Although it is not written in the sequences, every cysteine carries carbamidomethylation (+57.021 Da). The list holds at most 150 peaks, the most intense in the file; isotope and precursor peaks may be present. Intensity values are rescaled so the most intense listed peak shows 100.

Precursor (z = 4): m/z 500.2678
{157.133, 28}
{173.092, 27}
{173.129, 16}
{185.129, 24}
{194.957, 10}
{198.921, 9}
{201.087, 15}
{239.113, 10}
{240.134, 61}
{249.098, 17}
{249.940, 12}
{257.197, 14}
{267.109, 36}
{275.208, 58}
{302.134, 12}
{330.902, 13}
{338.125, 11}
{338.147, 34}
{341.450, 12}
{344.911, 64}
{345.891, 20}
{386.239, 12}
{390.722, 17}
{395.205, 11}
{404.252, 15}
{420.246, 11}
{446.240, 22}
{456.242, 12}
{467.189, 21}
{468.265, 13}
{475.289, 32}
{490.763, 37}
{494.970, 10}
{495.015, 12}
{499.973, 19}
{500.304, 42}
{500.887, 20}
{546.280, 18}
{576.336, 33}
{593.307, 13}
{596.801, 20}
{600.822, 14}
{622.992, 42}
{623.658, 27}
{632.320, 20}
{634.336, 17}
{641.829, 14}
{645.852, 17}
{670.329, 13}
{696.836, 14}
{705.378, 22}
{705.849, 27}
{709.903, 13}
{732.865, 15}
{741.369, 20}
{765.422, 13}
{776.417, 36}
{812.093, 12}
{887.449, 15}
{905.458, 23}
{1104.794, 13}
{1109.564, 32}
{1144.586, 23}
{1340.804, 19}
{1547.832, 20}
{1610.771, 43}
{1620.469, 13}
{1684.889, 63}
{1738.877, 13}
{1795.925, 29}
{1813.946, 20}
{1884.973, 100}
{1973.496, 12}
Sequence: IAEHEKKEKEAETAEKK
Conf.: near certain
Lower-ranked matches: none in contention
PTMs: none; Molecular formula: C85H144N24O31; Calculated mass: 1997.0429 Da; From protein: Proteasome subunit alpha type-4 (pas-3, Q9N599); Residues: 234-250; Observed mass: 1997.042 Da; Residues the ladder does not order: K7-K9
Peak annotations:
y16+: 1884.973
y14+: 1684.889
y2+: 275.208
y7+: 776.417
internal AEH: 338.147
y5+: 576.336
y4+: 475.289
y15-H2O+: 1795.925
a2+: 157.133
b2+: 185.129
y10-H2O+: 1144.586
y8+: 905.458
y6+: 705.378
internal AEHE: 467.189
y13+: 1547.832
y15+: 1813.946
y11++: 645.852
y8-H2O+: 887.449
y3+: 404.252
y2-H2O+: 257.197
y12++: 709.903
internal AET: 302.134
y3-H2O+: 386.239
internal HEK: 395.205

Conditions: Origin (species): Caenorhabditis elegans. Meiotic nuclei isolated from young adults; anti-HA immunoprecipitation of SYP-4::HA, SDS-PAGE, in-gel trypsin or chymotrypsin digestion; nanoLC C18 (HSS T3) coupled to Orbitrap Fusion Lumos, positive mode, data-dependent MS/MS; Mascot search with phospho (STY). Conditions of this sample: strain: syp-4::ha(ie29); gfp::cosa-1(meIs8); genotype: HA-tagged SYP-4, GFP-tagged COSA-1; material: meiotic nuclei from germline; time: young adult (48 hours after L1); medium: peptone-enriched nematode growth medium with E. coli OP50; treatment: bait: anti-HA antibody (SYP-4::HA); extract: anti-HA immunoprecipitation, in-gel digestion. The protease here was chymotrypsin.